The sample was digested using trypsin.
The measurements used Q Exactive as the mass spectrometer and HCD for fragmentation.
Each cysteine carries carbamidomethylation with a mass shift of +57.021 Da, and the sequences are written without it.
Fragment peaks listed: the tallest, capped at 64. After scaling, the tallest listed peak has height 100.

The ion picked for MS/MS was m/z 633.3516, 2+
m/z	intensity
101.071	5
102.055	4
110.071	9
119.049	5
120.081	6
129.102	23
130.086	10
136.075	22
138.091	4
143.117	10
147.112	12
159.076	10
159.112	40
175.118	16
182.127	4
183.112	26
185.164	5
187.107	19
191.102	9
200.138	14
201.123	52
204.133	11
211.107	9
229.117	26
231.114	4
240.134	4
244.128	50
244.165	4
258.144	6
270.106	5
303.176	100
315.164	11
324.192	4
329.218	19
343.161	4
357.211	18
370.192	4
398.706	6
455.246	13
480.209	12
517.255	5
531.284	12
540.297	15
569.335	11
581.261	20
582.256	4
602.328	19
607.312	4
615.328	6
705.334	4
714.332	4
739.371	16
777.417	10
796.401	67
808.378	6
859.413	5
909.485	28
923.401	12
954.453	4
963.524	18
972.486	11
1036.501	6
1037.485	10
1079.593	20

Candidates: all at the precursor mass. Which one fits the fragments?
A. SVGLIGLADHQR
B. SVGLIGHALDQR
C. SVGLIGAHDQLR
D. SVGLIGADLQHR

Answer: B (SVGLIGHALDQR). b and y ion matches: 14 for A, 16 for B, 13 for C and 12 for D.

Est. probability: 0.99
Fragment assignments: 101.071 = imm Q, 110.071 = imm H, 159.112 = a2, 175.118 = y1, 187.107 = b2, 201.123 = int(LD-CO), 229.117 = int(LD), 244.128 = b3, 303.176 = y2, 329.218 = a4, 357.211 = b4, 370.192 = y6 2+, 398.706 = y7 2+, 455.246 = y8 2+, 531.284 = y4, 540.297 = y10 2+, 602.328 = y5, 739.371 = y6, 796.401 = y7, 909.485 = y8, 963.524 = b10, 1079.593 = y10